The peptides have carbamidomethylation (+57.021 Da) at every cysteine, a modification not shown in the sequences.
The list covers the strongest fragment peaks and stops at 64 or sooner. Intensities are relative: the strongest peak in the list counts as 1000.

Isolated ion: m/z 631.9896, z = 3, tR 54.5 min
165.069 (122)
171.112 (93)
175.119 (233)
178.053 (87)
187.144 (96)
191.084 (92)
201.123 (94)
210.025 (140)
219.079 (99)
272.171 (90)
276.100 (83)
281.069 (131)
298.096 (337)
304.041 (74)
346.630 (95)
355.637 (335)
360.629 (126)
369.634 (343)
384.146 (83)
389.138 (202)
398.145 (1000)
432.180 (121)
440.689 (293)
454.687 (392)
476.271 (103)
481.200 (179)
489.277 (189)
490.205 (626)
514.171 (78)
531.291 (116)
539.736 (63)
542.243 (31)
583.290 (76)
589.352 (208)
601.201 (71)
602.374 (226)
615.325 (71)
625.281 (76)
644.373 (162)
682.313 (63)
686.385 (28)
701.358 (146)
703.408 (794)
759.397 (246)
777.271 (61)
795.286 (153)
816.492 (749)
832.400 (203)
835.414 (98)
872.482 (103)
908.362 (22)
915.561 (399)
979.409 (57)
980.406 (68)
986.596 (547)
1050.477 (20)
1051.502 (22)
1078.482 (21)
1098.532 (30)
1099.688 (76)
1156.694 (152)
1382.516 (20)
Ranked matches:
  CHTDSHGIAVITINTVR (very high)
Chemical formula: C79H132N26O26S; Error: -3.0 ppm; Cleavages seen: 11 of 16; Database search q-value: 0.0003
Fragment annotation:
b7 2+: 398.145
y6: 703.408
y7: 816.492
b9 2+: 490.205
y9: 986.596
y8: 915.561
b8 2+: 454.687
b6 2+: 369.634
b2: 298.096
y1: 175.119
b7-H2O 2+: 389.138
y4: 489.277
b9-H2O 2+: 481.200
b7: 795.286
y11: 1156.694
b6-H2O 2+: 360.629
int. TV: 201.123
int. GI: 171.112
b4: 514.171
y10: 1099.688
b5: 601.201
b9 13C: 980.406
b10 2+: 539.736
b7-H2O: 777.271
b9: 979.409
y6-NH3: 686.385
b8: 908.362

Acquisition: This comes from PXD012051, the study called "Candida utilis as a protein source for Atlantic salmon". The sample was obtained from Salmo salar. Sample details: material: blood plasma. The protein sample was treated with trypsin for digestion. The data come from Q Exactive.